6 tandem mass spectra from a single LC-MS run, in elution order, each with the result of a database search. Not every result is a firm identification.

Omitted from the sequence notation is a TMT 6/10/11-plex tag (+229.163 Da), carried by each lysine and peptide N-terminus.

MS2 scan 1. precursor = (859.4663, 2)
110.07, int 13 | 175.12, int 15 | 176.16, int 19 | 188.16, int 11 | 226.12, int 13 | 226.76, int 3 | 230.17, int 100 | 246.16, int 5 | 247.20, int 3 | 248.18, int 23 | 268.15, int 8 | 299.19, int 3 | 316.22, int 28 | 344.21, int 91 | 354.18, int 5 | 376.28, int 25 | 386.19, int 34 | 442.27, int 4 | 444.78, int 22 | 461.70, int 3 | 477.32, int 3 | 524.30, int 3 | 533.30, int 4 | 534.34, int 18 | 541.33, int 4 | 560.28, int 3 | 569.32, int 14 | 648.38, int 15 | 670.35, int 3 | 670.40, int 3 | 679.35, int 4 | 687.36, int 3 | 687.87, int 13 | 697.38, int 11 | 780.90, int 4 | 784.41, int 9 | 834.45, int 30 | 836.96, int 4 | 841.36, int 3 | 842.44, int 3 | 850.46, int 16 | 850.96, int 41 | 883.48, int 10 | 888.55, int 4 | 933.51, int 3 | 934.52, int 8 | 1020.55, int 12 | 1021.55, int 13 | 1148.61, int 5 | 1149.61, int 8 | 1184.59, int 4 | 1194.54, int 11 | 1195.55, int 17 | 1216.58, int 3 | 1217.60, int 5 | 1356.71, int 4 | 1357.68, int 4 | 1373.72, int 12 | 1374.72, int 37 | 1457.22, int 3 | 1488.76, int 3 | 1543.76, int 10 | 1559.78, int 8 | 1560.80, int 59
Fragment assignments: 376.28 = y1 +K | 477.32 = y2 +T | 534.34 = y3 +G | 648.38 = y4 +N | 834.45 = y6 +GE | 933.51 = y7 +V | 1020.55 = y8 +S | 1148.61 = y9 +Q | 1373.72 = y11 +PQ | 687.36 = y11 2+ | 344.21 = b1 +N | 569.32 = b3 +PQ | 697.38 = b4 +Q | 784.41 = b5 +S | 883.48 = b6 +V | 1356.71 = y11-NH3 | 316.22 = a1 | 541.33 = a3 | 850.46 = parent-NH3 2+ | 354.18 = PQQ internal | 230.17 = cleaved tag | 687.87 = y11 2+ isotope | 850.96 = parent-NH3 2+ isotope | 934.52 = y7 isotope | 1021.55 = y8 isotope | 1149.61 = y9 isotope | 1374.72 = y11 isotope
Call: NPQQSVGENGTK selected as M+1 [0.99]
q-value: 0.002

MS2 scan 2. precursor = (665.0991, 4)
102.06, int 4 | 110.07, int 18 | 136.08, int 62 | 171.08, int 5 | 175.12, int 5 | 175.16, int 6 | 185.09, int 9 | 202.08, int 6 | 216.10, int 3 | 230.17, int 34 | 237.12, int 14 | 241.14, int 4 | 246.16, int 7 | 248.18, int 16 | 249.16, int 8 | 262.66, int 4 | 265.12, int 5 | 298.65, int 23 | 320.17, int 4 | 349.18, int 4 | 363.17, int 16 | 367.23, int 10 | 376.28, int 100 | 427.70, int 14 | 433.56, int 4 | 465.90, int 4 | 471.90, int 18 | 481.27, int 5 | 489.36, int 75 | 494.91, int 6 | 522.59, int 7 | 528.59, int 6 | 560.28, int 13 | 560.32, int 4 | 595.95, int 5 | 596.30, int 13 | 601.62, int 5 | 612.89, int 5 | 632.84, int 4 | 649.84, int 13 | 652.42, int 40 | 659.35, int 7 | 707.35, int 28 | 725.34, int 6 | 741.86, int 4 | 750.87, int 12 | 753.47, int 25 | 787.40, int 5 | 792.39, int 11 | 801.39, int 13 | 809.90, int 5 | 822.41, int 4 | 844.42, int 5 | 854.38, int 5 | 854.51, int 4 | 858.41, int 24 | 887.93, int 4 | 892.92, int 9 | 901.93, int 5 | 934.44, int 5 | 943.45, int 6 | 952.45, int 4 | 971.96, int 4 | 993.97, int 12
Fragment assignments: 376.28 = y1 +K | 489.36 = y2 +I | 652.42 = y3 +Y | 753.47 = y4 +T | 854.51 = y5 +T | 367.23 = b1 +H | 481.27 = b2 +N | 241.14 = b2 2+ | 596.30 = b3 +D | 298.65 = b3 2+ | 725.34 = b4 +E | 363.17 = b4 2+ | 854.38 = b5 +E | 427.70 = b5 2+ | 649.84 = b7 2+ +SK | 433.56 = b7 3+ | 707.35 = b8 2+ +D | 471.90 = b8 3+ | 750.87 = b9 2+ +S | 801.39 = b10 2+ +T | 858.41 = b11 2+ +N | 901.93 = b12 2+ +S | 601.62 = b12 3+ | 952.45 = b13 2+ +T | 741.86 = b9-H2O 2+ | 792.39 = b10-H2O 2+ | 892.92 = b12-H2O 2+ | 943.45 = b13-H2O 2+ | 993.97 = b14-H2O 2+ | 202.08 = NS internal | 216.10 = TN internal | 237.12 = TY-CO internal | 265.12 = TY internal | 560.32 = SKD internal | 102.06 = immonium E | 110.07 = immonium H | 136.08 = immonium Y | 230.17 = cleaved tag
Call: HNDEESKDSTNSTTYIK selected as M+1 [0.99]
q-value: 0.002

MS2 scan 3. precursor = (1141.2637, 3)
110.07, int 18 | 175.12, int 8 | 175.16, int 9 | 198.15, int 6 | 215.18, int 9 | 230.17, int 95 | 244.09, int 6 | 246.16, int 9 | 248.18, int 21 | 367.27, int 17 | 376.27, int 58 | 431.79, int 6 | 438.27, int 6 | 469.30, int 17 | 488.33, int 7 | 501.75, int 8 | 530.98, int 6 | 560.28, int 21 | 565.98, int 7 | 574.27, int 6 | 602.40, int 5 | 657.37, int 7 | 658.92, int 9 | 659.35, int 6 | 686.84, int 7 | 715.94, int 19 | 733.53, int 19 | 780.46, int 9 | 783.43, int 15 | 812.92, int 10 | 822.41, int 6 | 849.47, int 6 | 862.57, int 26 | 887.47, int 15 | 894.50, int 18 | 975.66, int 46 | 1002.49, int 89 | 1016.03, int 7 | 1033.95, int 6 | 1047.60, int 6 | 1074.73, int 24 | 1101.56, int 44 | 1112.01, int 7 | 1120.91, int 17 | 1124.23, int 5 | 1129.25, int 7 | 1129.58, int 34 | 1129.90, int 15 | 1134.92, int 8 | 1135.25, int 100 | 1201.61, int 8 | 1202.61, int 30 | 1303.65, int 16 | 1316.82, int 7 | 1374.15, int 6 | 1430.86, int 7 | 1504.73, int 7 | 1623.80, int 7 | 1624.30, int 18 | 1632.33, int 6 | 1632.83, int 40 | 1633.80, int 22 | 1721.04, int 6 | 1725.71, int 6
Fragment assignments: 376.27 = y1 +K | 733.53 = y2 +K | 367.27 = y2 2+ | 862.57 = y3 +E | 431.79 = y3 2+ | 975.66 = y4 +L | 488.33 = y4 2+ | 1623.80 = b12 | 1134.92 = parent-H2O 3+ | 1135.25 = parent-NH3 3+ | 110.07 = immonium H | 230.17 = cleaved tag
Call: EYHNFSLSTIDSTYSNQNN(deam)LEKK selected as M+1 [0.55]; EYHNFSLSTIDSTYSNQNNLEKK selected as M+2 [0.15]
A deamidated peptide is hard to tell from a heavier isotope of the unmodified one.

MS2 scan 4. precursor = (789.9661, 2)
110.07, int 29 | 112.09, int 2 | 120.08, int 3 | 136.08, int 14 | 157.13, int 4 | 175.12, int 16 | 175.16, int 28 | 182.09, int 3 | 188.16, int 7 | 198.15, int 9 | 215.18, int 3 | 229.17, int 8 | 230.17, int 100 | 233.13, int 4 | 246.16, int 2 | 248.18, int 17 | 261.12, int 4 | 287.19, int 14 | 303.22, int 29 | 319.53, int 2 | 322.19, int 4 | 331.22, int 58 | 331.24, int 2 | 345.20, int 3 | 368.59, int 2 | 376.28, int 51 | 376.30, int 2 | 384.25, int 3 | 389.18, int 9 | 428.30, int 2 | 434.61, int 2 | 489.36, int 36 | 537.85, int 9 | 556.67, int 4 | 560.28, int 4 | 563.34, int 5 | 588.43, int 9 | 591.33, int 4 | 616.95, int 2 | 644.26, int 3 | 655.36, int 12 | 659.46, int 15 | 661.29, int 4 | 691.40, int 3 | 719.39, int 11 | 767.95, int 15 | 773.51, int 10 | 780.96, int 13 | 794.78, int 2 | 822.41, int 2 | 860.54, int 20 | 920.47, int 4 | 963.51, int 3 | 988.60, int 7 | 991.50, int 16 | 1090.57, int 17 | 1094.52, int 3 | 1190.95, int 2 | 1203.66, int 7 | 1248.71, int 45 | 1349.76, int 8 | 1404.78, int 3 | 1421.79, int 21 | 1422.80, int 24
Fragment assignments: 376.28 = y1 +K | 489.36 = y2 +I | 588.43 = y3 +V | 659.46 = y4 +A | 773.51 = y5 +N | 860.54 = y6 +S | 988.60 = y7 +Q | 1248.71 = y9 +PY | 331.22 = b1 +T | 591.33 = b3 +PY | 719.39 = b4 +Q | 920.47 = b6 +SN | 991.50 = b7 +A | 1090.57 = b8 +V | 1203.66 = b9 +I | 303.22 = a1 | 563.34 = a3 | 691.40 = a4 | 963.51 = a7 | 780.96 = parent-H2O 2+ | 233.13 = PY-CO internal | 261.12 = PY internal | 389.18 = PYQ internal | 661.29 = PYQSNA internal | 136.08 = immonium Y | 230.17 = cleaved tag
Call: TPYQSNAVIK [0.99]
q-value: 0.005
Species: Plasmodium falciparum

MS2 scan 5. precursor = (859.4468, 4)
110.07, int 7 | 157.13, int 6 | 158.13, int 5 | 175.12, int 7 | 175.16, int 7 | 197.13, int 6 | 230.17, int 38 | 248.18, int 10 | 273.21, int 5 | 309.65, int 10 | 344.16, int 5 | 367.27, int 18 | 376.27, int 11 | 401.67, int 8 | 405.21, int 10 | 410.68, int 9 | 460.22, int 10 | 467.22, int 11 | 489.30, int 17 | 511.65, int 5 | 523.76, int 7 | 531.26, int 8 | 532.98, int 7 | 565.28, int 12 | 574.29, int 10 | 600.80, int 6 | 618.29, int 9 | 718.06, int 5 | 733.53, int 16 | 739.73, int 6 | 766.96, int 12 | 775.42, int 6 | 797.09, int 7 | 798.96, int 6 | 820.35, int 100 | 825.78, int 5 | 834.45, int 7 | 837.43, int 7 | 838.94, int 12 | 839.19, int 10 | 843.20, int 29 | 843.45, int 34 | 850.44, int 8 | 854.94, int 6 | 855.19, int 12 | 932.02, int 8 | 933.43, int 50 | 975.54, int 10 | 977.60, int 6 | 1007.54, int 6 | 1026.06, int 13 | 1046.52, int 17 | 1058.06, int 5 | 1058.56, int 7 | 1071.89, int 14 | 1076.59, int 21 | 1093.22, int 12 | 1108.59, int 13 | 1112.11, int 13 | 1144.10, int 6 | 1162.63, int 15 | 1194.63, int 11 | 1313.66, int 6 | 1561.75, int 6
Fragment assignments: 376.27 = y1 +K | 733.53 = y2 +K | 367.27 = y2 2+ | 977.60 = y4 +ED | 489.30 = y4 2+ | 798.96 = y7 2+ +M(ox)KD | 532.98 = y7 3+ | 1007.54 = y11 2+ | 1058.06 = y12 2+ +T | 1108.59 = y13 2+ +T | 1144.10 = y14 2+ +A | 1194.63 = y15 2+ +T | 834.45 = y16 3+ +L | 460.22 = b2 +DD | 531.26 = b3 +A | 618.29 = b4 +S | 820.35 = b6 +SD | 933.43 = b7 +I | 1046.52 = b8 +L | 766.96 = y7-CH4SO 2+ | 975.54 = y11-CH4SO 2+ | 1026.06 = y12-CH4SO 2+ | 1076.59 = y13-CH4SO 2+ | 1112.11 = y14-CH4SO 2+ | 1162.63 = y15-CH4SO 2+ | 843.20 = parent-CH4SO 4+ | 854.94 = parent-NH3 4+ | 230.17 = cleaved tag | 843.45 = parent-CH4SO 4+ isotope | 855.19 = parent-NH3 4+ isotope | 1058.56 = y12 2+ isotope
Call: DDASSDILTATTSTNDM(ox)KDEDKK selected as M+1 [0.99]
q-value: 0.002
Species: Plasmodium falciparum

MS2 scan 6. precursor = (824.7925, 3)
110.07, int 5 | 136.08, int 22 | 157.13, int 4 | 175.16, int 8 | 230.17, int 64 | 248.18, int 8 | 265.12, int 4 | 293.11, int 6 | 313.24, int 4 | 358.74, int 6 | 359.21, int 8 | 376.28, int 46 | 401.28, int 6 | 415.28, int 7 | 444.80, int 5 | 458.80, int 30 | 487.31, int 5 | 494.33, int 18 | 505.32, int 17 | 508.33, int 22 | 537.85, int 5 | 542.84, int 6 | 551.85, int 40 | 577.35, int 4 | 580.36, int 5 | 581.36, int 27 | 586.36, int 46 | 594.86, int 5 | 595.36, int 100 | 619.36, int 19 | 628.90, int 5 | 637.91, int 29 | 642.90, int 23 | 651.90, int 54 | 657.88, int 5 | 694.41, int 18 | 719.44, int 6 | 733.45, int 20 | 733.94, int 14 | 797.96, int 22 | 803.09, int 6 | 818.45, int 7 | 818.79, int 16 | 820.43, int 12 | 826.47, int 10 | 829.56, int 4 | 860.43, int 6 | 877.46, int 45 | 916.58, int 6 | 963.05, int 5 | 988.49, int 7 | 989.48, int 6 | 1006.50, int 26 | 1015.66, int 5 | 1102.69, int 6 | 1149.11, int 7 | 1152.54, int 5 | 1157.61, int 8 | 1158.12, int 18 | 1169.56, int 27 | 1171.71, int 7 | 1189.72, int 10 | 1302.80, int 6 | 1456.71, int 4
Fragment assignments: 376.28 = y1 +K | 505.32 = y2 +E | 619.36 = y3 +N | 820.43 = y5 +SN | 877.46 = y6 +G | 1006.50 = y7 +E | 1169.56 = y8 +Y | 1456.71 = y11 +SSI | 359.21 = b1 +E | 358.74 = b2 2+ +K | 829.56 = b3 +L | 415.28 = b3 2+ | 916.58 = b4 +S | 458.80 = b4 2+ | 1015.66 = b5 +V | 508.33 = b5 2+ | 1102.69 = b6 +S | 551.85 = b6 2+ | 1189.72 = b7 +S | 595.36 = b7 2+ | 1302.80 = b8 +I | 651.90 = b8 2+ | 797.96 = b10 2+ +YE | 826.47 = b11 2+ +G | 487.31 = y2-H2O | 860.43 = y6-NH3 | 988.49 = y7-H2O | 989.48 = y7-NH3 | 1152.54 = y8-NH3 | 542.84 = b6-H2O 2+ | 1171.71 = b7-H2O | 586.36 = b7-H2O 2+ | 642.90 = b8-H2O 2+ | 818.45 = parent-H2O 3+ | 818.79 = parent-NH3 3+ | 265.12 = YE-CO internal | 293.11 = YE internal | 136.08 = immonium Y | 230.17 = cleaved tag
Call: EKLSVSSIYEGSNNEK selected as M+1 [0.99]
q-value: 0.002
Species: Plasmodium falciparum

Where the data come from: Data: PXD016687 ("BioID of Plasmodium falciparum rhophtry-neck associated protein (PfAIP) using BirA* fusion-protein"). Sample origin: Plasmodium falciparum. The study characterises the rhoptry protein ARO and its interacting protein AIP in Plasmodium falciparum and their role in red blood cell invasion. Proximity biotinylation (DiQ-BioID) was used: parasites expressing PfAIP-2xFKBP-GFP and a mCherry-FRB-BirA* ligase were split into rapalog-treated and untreated cultures, biotinylated proteins were enriched and compared by TMT labelling. Sample conditions: material: schizont-infected erythrocytes; genotype: PfAIP-2xFKBP-GFP with mCherry-FRB-BirA* ligase; extract: streptavidin enrichment of biotinylated proteins; method: TMT labelling, nanoLC-MS/MS Q Exactive Plus, positive DDA; mixed samples: rapalog-treated and untreated. Peptides were generated by digestion with trypsin.